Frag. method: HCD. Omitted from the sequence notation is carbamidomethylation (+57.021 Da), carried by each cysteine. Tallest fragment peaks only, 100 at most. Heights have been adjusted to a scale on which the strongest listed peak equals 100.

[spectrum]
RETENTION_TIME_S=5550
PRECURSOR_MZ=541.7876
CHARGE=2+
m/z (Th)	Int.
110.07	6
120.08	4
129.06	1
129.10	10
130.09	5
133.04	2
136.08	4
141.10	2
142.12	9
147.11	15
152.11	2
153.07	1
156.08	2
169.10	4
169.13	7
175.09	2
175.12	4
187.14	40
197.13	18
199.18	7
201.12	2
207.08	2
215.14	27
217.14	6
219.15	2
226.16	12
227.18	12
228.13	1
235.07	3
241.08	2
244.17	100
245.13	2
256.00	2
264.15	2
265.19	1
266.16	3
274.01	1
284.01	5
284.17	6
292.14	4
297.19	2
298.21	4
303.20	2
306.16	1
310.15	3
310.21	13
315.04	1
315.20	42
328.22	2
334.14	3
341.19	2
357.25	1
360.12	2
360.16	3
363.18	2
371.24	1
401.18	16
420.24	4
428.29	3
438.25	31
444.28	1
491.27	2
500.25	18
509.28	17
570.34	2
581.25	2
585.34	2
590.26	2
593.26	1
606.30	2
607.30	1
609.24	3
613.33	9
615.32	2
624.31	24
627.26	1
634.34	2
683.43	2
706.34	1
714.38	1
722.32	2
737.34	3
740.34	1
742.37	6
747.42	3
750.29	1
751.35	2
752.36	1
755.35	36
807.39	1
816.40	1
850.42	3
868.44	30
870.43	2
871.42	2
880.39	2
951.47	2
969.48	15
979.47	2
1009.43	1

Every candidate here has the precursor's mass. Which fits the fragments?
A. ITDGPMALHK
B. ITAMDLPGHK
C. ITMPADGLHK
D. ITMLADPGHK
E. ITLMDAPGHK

E - ITLMDAPGHK. Matches among the b and y ions: 5 for A, 8 for B, 5 for C, 9 for D and 12 for E.

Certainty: high
Annotation: 147.11 y1, 284.17 y2, 341.19 y3, 438.25 y4, 509.28 y5, 624.31 y6, 755.35 y7, 868.44 y8, 969.48 y9, 215.14 b2, 328.22 b3, 742.37 b7, 129.10 y1-H2O, 130.09 y1-NH3, 266.16 y2-H2O, 420.24 y4-H2O, 606.30 y6-H2O, 737.34 y7-H2O, 850.42 y8-H2O, 951.47 y9-H2O, 197.13 b2-H2O, 310.21 b3-H2O, 187.14 a2, 141.10 internal-AP-CO, 169.10 internal-AP, 217.14 internal-LM-CO, 245.13 internal-LM, 292.14 internal-PGH, 360.16 internal-LMD, 363.18 internal-APGH, 110.07 imm(H)